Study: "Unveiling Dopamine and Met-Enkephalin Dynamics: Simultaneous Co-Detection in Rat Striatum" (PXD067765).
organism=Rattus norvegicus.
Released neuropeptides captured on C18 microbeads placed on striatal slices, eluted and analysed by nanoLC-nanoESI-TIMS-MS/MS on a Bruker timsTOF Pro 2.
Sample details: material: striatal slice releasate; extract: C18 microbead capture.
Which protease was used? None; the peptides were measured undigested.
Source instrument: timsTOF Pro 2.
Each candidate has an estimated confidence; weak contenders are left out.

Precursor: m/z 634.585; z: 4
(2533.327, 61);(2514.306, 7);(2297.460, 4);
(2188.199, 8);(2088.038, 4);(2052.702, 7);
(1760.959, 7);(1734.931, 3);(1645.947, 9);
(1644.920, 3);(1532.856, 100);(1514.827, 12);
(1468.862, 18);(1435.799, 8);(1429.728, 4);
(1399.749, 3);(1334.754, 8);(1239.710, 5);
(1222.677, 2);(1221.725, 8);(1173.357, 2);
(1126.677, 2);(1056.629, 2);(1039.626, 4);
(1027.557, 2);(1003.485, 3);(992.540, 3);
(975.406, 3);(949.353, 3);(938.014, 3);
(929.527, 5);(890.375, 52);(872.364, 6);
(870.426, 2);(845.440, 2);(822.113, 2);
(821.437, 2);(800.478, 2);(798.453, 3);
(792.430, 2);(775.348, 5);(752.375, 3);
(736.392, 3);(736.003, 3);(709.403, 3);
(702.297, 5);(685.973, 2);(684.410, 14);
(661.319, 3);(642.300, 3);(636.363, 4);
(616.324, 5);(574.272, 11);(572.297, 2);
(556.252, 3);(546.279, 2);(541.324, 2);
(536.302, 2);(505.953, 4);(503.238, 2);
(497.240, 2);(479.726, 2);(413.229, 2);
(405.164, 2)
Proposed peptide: STKDAASNDIPTLTKKEKISLQM(ox)
Certainty: very likely, 90%
Elemental formula: C107H187N29O39S
Theoretical neutral mass: 2534.3262 Da
Explained intensity: 56%
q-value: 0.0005
Species: Rattus norvegicus
Peak assignments:
ion	m/z
y8	992.54
y11 +LTK	1334.75
y12 +T	1435.80
y13 +P	1532.86
y14 +I	1645.95
y15 +D	1760.96
y16++ +N	938.01
b5	503.24
b6 +A	574.27
b7 +S	661.32
b8 +N	775.35
b9 +D	890.38
b10 +I	1003.49
y9-CH4SO	1056.63
y12-H2O++	709.40
y13-CH4SO	1468.86
y13-H2O	1514.83
b6-H2O	556.25
b9-H2O	872.36
a6	546.28
internal PTLT	413.23
internal PTLTK	541.32